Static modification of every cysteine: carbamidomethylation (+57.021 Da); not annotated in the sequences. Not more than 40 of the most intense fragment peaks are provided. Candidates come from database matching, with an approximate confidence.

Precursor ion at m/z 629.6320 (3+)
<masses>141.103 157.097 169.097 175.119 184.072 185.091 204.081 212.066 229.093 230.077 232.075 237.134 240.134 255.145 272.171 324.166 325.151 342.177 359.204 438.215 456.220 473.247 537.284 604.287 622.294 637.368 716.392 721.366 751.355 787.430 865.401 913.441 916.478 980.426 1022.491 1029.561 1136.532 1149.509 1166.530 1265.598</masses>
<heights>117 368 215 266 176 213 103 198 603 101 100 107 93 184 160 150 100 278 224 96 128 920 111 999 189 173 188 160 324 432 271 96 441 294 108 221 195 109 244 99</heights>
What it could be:
1. SPNSVHVSVDNFMNSPR (firm, 99%)
PTMs: none
Formula: C79H123N25O27S
Monoisotopic mass: 1885.8741 Da
Observed mass: 1885.874 Da
Stretches of unproven order: S1-P2, N3-H6, S8-V9
Ion assignments: 157.097 [a2], 175.119 [y1], 185.091 [b2], 230.077 [int(DN)], 237.134 [int(VH)], 255.145 [y2-NH3], 272.171 [y2], 324.166 [int(SVH)], 342.177 [y3-NH3], 359.204 [y3], 456.220 [y4-NH3], 473.247 [y4], 604.287 [y5], 622.294 [b6], 721.366 [b7], 751.355 [y6], 865.401 [y7], 980.426 [y8], 1022.491 [b10], 1136.532 [b11], 1149.509 [y10-NH3], 1166.530 [y10], 1265.598 [y11]
Likely also present: NNLEAAEEIVR, 2+, precursor 629.33. Ions: 229.093 [b2], 716.392 [y6], 787.430 [y7], 916.478 [y8], 1029.561 [y9]

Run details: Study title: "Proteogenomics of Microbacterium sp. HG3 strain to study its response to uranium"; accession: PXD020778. The specimen is from Microbacterium sp. Recorded for this sample: strain: HG3. The peptides come from proteins digested with trypsin. Instrument: Q Exactive HF.